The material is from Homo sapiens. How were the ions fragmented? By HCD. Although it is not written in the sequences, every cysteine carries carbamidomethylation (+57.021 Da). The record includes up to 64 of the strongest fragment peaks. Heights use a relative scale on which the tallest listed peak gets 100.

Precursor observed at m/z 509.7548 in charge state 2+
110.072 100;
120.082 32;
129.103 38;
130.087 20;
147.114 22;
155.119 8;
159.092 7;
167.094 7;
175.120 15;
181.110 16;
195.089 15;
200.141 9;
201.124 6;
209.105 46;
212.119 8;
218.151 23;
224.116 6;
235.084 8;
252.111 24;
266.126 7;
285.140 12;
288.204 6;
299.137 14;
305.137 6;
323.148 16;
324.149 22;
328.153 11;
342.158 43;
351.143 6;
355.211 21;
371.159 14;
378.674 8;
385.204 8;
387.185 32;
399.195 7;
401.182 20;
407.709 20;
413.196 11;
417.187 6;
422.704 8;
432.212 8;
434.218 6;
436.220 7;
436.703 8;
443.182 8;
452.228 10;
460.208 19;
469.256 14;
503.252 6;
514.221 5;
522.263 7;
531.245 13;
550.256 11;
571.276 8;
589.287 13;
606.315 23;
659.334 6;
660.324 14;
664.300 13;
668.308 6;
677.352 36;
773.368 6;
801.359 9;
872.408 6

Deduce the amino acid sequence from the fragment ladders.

Precursor m/z 509.7548 at 2+ works out to 1017.495 Da neutral mass.

y-ion series, C-terminus onward, starting at 19.018 (water plus a proton):
y1 147.114: +128.096 = K
y2 218.151: +71.037 = A
y3 355.211: +137.060 = H
y4 469.256: +114.045 = N
y5 606.315: +137.059 = H
y6 677.352: +71.037 = A
Delta mass, final y ion to intact peptide (MH+): 341.15 = a stretch of undetermined residues

With a proton (1.007) as the starting point, the b ladder from the N-terminus reads:
b ion 342.158: +341.151 = a stretch of undetermined residues
b ion 413.196: +71.038 = A
b ion 550.256: +137.060 = H
b ion 664.300: +114.044 = N
b ion 801.359: +137.059 = H
Remainder from the last b ion to MH+ minus water: 199.13 = a gap that could be A + K

Sequence with mass gaps: [gap 341.151]AHNHAK.

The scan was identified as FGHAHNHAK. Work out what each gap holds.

FGH accounts for the 341.151 gap (calc. 341.149).
Its calculated mass is 1017.489 Da, and the precursor gives 1017.495.

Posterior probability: 99%
Assignments:
147.114 y1
218.151 y2
355.211 y3
469.256 y4
606.315 y5
677.352 y6
407.709 y7++
436.220 y8++
342.158 b3
413.196 b4
550.256 b5
664.300 b6
801.359 b7
401.182 b7++
436.703 b8++
129.103 y1-H2O
130.087 y1-NH3
200.141 y2-H2O
201.124 y2-NH3
452.228 y4-NH3
589.287 y5-NH3
660.324 y6-NH3
399.195 y7-NH3++
324.149 b3-H2O
522.263 a5
773.368 a7
167.094 internal-GH-CO
181.110 internal-HA-CO
195.089 internal-GH
209.105 internal-HA
224.116 internal-HN-CO
252.111 internal-HN
266.126 internal-GHA
323.148 internal-AHN
460.208 internal-HAHN
110.072 immonium H
120.082 immonium F